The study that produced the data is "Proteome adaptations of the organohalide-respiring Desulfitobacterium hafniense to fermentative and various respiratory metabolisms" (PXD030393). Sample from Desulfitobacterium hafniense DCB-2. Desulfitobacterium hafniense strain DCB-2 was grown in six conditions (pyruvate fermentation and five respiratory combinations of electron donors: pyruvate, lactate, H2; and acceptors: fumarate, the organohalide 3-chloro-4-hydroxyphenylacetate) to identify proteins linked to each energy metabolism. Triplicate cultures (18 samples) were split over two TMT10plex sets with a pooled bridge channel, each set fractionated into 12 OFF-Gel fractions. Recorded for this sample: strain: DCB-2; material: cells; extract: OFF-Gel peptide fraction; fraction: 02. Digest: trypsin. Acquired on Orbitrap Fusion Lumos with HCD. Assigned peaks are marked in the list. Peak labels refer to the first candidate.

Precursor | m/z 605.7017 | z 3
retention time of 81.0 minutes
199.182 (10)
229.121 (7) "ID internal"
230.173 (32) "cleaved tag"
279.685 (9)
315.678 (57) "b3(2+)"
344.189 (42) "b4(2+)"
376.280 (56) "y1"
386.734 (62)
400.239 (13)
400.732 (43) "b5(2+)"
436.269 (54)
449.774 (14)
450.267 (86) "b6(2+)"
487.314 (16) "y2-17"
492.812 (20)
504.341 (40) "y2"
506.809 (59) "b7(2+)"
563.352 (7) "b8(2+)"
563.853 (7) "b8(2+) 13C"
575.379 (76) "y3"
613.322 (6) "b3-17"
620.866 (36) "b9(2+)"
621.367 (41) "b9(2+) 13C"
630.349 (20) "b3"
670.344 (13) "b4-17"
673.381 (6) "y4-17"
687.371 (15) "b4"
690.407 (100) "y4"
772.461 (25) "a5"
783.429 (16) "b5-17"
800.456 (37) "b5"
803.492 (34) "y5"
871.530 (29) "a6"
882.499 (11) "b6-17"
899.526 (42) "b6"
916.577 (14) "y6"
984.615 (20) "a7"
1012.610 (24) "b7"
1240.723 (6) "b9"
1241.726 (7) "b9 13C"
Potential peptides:
* [TMT6plex]-REDGIVLIDAQK[TMT6plex], probability 99%
Modifications: a TMT 6/10/11-plex tag on the N-terminus and a TMT 6/10/11-plex tag on K12; Formula: C74[13C]8H141N19[15N]2O24; Error: +9.1 ppm; Matched intensity: 85%; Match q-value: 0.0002